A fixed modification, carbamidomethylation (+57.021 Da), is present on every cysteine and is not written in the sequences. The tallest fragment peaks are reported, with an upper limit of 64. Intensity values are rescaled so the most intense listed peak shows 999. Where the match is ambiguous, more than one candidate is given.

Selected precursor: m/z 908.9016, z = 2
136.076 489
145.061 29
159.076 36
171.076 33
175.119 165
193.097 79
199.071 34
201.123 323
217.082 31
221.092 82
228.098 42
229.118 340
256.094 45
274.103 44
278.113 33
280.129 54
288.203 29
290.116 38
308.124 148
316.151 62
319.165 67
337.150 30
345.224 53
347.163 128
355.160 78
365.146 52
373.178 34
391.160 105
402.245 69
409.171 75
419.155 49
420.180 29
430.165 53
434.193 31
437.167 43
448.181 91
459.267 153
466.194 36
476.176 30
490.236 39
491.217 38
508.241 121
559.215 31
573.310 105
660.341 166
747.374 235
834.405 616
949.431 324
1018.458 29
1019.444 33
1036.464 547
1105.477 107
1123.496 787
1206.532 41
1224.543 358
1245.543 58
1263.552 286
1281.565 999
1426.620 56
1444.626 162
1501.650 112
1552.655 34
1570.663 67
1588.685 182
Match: VESGYGTSSDSSSNGGGLR (confidence 0.99)
Molecular formula: C71H113N23O33
Intensity explained: 87%
Bonds covered: 17 of 18
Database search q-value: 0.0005
Annotated peaks: 175.119 [y1], 288.203 [y2], 345.224 [y3], 402.245 [y4], 459.267 [y5], 573.310 [y6], 660.341 [y7], 747.374 [y8], 834.405 [y9], 949.431 [y10], 1036.464 [y11], 1123.496 [y12], 1224.543 [y13], 1281.565 [y14], 1444.626 [y15], 1501.650 [y16], 1588.685 [y17], 229.118 [b2], 316.151 [b3], 1018.458 [y11-H2O], 1019.444 [y11-NH3], 1105.477 [y12-H2O], 1206.532 [y13-H2O], 1263.552 [y14-H2O], 1426.620 [y15-H2O], 1570.663 [y17-H2O], 355.160 [b4-H2O], 201.123 [a2], 145.061 [int(SG)], 159.076 [int(GT)], 193.097 [int(GY-CO)], 199.071 [int(ES-H2O)], 217.082 [int(ES)], 221.092 [int(GY)], 256.094 [int(ESG-H2O)], 274.103 [int(ESG)], 278.113 [int(GYG)], 290.116 [int(SGY-H2O)], 308.124 [int(SGY)], 365.146 [int(SGYG)], 409.171 [int(YGTS)], 437.167 [int(ESGY)], 136.076 [imm(Y)]

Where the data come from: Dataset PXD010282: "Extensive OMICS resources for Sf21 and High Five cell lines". Species in the dataset: Spodoptera frugiperda and Trichoplusia ni. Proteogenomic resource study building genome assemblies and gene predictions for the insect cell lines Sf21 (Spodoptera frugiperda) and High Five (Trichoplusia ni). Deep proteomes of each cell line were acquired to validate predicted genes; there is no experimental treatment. Sample details: strain: Sf21; material: cells; extract: tryptic peptides, high pH reversed-phase prefractionated; method: MaxQuant Andromeda peak list, HCD FTMS. Proteins were digested with trypsin. These are deconvoluted peaks, so an ion of higher charge, the precursor included, can appear at its 1+ m/z.